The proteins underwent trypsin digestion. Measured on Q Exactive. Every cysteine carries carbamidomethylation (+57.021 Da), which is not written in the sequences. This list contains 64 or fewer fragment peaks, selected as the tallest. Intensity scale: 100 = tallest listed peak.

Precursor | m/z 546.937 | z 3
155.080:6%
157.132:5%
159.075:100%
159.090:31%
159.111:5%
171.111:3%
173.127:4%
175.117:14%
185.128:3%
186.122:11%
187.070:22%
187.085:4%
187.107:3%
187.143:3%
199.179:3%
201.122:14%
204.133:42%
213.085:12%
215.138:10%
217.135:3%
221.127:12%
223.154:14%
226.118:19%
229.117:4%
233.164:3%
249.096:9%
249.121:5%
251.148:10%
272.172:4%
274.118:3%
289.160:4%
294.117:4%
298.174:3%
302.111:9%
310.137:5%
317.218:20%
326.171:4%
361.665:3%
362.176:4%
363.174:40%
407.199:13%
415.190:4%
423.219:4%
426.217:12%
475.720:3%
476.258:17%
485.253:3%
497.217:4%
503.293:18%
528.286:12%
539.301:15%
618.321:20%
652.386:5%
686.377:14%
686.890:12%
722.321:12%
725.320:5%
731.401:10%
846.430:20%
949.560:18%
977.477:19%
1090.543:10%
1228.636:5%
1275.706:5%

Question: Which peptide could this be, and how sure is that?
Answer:
- DAPQHIMDIDWLGK - very high

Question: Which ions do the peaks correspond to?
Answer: a2+ at 159.075, imm. W at 159.090, y3++ at 159.111, int. LG at 171.111, y2-H2O+ at 186.122, b2+ at 187.070, y2-NH3+ at 187.107, int. DI-CO at 201.122, y2+ at 204.133, int. HI-CO at 223.154, int. PQ at 226.118, int. DI at 229.117, int. HI at 251.148, int. DW-CO at 274.118, int. DW at 302.111, y3+ at 317.218, int. PQH at 363.174, int. PQHI at 476.258, int. HIMD at 497.217, y4+ at 503.293, y5+ at 618.321, int. PQHIMD at 722.321, y6+ at 731.401, y7+ at 846.430, y8+ at 977.477, y9+ at 1090.543